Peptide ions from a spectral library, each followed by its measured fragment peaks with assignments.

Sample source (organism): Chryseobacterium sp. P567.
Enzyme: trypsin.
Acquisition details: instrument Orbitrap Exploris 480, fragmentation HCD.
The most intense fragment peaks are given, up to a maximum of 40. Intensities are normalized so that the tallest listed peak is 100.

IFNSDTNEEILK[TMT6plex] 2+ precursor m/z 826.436
120.081 40 immonium F
174.087 4 internal-NS-CO
202.082 15 internal-NS
230.170 25 intact tag
233.165 47 a2
244.093 5 internal-NE
261.160 29 b2
262.119 14 internal-FN
317.109 7 internal-NSD
345.197 6
349.151 5 internal-FNS
373.135 6 internal-NEE
375.203 9 b3
376.276 83 y1
400.146 6
418.157 7 internal-NSDT
444.264 4
447.151 4
464.177 5 internal-FNSD
489.360 100 y2
575.307 5
576.309 9
602.444 58 y3
644.218 4
711.378 6
713.476 9 y4-H2O
731.486 56 y4
739.372 13
794.463 7
798.410 8
842.517 10 y5-H2O
860.528 32 y5
957.547 7 y6-NH3
974.571 32 y6
1075.619 30 y7
1190.646 17 y8
1259.669 4 y9-H2O
1277.679 19 y9
1374.696 5 y10-NH3
1391.720 13 y10
Estimated probability: 0.90

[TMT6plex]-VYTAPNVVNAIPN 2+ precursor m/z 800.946
110.071 31
133.061 9 y1
136.076 10 immonium Y
186.087 7 internal-NA
202.078 26
212.103 22 y2-H2O
213.087 15 y2-NH3
214.119 7 internal-NV
230.114 100 y2
230.170 25 intact tag
284.124 6
285.156 7 internal-VNA
311.172 8 internal-PNV
329.239 9 b1
376.276 9
381.224 6
438.245 12
473.329 16
473.782 8
474.239 5
487.780 29
492.302 6 b2
518.350 10
593.350 17 b3
595.320 7 internal-PNVVNA
629.854 26
636.391 5 a4
646.376 7 b4-H2O
664.387 77 b4
702.351 5
758.384 5
857.457 5
875.482 61 b6
946.554 9 a7
948.467 6
974.551 35 b7
984.525 5
1073.620 13 b8
1187.663 13 b9
1258.701 16 b10
Estimated probability: 0.99

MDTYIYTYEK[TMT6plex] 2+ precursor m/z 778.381
110.071 10
136.076 49 immonium Y
202.077 100
217.081 10 internal-DT
230.170 96 intact tag
237.123 27 internal-TY-CO
247.075 37 b2
249.159 16 internal-YI-CO
265.118 18 internal-TY
277.154 10 internal-YI
329.238 9
330.112 48 b3-H2O
343.253 12
348.122 56 b3
362.134 19 internal-DTY-H2O
376.276 72 y1
380.144 12 internal-DTY
465.178 17
474.241 15
483.192 15 a4
493.173 17 b4-H2O
505.318 47 y2
511.185 9 b4
515.337 9
668.381 49 y3
743.450 18
746.908 34
769.428 59 y4
769.943 50
814.403 33
915.479 10
929.426 10
932.490 75 y5
933.494 86 y5 isotope
1045.573 14 y6
1046.578 27
1214.598 17
1229.649 14
1398.720 9
1399.722 15
Estimated probability: 0.99